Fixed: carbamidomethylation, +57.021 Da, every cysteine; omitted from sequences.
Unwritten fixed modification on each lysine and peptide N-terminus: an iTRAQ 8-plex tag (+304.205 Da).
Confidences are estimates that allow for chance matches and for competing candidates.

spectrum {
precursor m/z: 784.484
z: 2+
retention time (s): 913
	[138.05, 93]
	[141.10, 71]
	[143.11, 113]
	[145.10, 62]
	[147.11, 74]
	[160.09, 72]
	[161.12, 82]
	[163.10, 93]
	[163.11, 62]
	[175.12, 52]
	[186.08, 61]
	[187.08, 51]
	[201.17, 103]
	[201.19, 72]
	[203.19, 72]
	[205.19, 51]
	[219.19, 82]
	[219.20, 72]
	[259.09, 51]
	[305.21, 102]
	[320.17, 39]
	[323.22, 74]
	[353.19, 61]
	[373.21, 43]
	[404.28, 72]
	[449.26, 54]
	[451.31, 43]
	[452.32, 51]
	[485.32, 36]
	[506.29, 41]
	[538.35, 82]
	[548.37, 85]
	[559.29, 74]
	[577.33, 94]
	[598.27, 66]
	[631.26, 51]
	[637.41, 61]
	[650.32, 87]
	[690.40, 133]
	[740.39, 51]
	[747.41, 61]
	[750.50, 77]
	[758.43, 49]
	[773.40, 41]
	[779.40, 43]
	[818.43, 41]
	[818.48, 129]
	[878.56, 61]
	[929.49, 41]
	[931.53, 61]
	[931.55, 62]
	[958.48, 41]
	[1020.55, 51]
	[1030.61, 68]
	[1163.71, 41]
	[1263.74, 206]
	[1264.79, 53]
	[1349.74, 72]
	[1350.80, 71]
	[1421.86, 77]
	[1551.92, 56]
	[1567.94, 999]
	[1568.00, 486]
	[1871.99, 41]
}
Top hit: GSQLGAIVSK (very likely, 90%)
Mods: only the fixed ones
Molecular formula: C55[13C]14H122N18[15N]2O20
Theoretical neutral mass: 1566.9555 Da
Share of listed intensity explained: 14%
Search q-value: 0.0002
Protein match: NAD(P)H-hydrate epimerase (Ahy_A08g038486, A0A445BTK6)
Position in protein: 440-449
Organism: Arachis hypogaea
Precursor neutral mass: 1566.953 Da
Order not shown by the fragments: G1-S2, G5-A6, S9-K10
Ions assigned: b4 (690.40), b6 (818.48), b3 (577.33), y2 (538.35), y4 (750.50), b8 (1030.61), b7 (931.55), y6 (878.56), y3 (637.41), b2 (449.26)

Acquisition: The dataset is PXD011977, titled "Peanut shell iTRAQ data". The sample material stems from Arachis hypogaea. Sample details: run type: fraction series; material: shell; extract: high-pH reversed-phase peptide fraction; itraq channels: mixed treatment conditions. The protease used was trypsin. Mass spectrometer used: TripleTOF 5600.